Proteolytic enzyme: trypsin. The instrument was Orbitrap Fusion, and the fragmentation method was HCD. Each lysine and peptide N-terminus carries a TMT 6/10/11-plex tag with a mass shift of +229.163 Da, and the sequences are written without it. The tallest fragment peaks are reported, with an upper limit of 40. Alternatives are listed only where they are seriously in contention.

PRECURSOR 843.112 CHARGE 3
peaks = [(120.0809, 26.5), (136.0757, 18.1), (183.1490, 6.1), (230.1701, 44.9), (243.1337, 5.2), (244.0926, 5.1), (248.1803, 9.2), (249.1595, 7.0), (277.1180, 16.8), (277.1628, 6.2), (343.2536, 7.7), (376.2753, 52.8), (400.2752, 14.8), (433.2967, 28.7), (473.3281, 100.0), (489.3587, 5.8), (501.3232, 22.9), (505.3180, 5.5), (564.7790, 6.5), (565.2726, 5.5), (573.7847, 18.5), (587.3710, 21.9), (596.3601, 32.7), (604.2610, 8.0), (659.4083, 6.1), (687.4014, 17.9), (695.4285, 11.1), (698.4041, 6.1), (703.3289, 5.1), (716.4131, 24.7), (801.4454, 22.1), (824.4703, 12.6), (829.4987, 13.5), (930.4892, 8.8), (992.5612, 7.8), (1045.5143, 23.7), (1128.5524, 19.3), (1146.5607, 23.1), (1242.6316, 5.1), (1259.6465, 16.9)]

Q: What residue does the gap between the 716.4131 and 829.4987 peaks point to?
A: Spacing 113.0856 -> leucine or isoleucine (L/I), residue mass 113.0841.

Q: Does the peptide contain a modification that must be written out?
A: No, there is none to report.

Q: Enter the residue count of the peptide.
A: Residues: 17.

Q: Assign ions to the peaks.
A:
ion	m/z
y1	376.2753
y2	473.3281
y3	587.3710
y4	716.4131
y5	829.4987
y6	992.5612
b2	400.2752
b3	501.3232
b4	687.4014
b5	801.4454
b6	930.4892
b7	1045.5143
b8	1146.5607
b9	1259.6465
y4-H2O	698.4041
b8-H2O	1128.5524
a4	659.4083
int(LE)	243.1337
int(NE)	244.0926
int(FE)	277.1180
F immonium	120.0809
Y immonium	136.0757
whole tag	230.1701

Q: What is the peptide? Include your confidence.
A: {"GITWNEDTLFEYLENPK": "confident"}

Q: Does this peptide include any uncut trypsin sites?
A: None present.

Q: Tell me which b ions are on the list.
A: b2, b3, b4, b5, b6, b7, b8 and b9.

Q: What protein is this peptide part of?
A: Cytochrome c-2 (Cyt-c-p, P84029), residues 61 to 77.